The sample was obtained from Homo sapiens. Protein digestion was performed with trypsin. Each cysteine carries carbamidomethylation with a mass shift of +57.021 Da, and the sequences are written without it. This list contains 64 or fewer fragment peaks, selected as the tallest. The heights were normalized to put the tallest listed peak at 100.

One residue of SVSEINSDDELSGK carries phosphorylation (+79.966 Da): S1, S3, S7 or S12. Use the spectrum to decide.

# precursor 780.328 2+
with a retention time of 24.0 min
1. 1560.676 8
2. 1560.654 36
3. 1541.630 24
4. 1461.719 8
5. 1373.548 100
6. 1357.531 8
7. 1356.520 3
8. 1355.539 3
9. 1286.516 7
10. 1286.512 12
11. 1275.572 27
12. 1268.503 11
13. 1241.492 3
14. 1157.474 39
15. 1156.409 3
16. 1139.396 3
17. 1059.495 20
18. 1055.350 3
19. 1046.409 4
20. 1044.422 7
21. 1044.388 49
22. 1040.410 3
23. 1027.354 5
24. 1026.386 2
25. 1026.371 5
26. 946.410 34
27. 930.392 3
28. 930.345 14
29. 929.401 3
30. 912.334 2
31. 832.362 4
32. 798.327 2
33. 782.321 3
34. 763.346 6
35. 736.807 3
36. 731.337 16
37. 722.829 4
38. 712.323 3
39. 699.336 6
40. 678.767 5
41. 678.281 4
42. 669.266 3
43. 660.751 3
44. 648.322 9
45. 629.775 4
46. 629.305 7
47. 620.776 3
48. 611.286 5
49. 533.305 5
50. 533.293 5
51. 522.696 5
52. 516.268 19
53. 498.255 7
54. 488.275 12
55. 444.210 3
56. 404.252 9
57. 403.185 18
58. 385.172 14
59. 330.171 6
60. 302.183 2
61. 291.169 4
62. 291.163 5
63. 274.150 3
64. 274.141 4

The ions b4 at 403.185, y9 at 1044.388 and y10 at 1157.474 fit S7 and not S3. S7 accounts for y4 at 404.252, y6 at 648.322 and y7 at 763.346, which S12 cannot do. S7, not S1, is consistent with y9 at 1044.388, y10 at 1157.474 and y12 at 1373.548. Answer: S7 (SVSEINS[+79.9663]DDELSGK).

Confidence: almost certain
Peak annotations: 274.14 (b3); 291.17 (y3); 385.17 (b4-H2O); 403.19 (b4); 404.25 (y4); 444.21 (int(SEIN)); 488.28 (a5); 498.26 (b5-H2O); 516.27 (b5); 522.70 (y9++); 533.29 (y5); 648.32 (y6); 678.28 (y12-H2O++); 678.77 (y12-NH3++); 699.34 (b7-H3PO4); 731.34 (p-H3PO4++); 736.81 (y13++); 763.35 (y7); 832.36 (y8-H3PO4); 912.33 (b8); 930.35 (y8); 946.41 (y9-H3PO4); 1026.37 (y9-H2O); 1027.35 (b9); 1044.39 (y9); 1059.50 (y10-H3PO4); 1156.41 (b10); 1157.47 (y10); 1268.50 (y11-H2O); 1275.57 (y12-H3PO4); 1286.52 (y11); 1355.54 (y12-H2O); 1356.52 (b12); 1373.55 (y12)